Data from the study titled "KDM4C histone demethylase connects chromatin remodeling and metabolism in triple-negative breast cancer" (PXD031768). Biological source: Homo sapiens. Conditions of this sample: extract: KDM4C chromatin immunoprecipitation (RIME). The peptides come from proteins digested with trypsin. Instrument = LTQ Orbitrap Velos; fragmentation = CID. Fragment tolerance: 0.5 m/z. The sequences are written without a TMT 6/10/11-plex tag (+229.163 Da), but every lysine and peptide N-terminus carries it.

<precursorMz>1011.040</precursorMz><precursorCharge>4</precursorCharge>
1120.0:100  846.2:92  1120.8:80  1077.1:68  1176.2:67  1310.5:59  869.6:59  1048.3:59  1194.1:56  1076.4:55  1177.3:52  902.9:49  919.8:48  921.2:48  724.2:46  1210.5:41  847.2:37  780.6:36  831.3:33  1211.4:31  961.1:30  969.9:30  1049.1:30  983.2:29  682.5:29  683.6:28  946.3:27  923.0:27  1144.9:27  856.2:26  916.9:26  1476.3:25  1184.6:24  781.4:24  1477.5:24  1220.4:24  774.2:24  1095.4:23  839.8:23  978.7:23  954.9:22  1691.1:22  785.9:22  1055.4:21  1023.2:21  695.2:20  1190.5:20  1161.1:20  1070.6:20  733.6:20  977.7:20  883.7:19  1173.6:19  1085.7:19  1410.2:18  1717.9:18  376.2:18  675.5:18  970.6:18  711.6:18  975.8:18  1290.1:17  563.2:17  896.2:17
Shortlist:
  SHEAQVQEMRQKHAQAVEELTEQLEQFK as its M+2 isotope (confidence 0.40)
  something unlisted (confidence 0.60)
Neutral mass: 4040.131 Da (M+2 peak)
Fragment ions: 376.2 y1+ | 780.6 y4+ | 961.1 y14++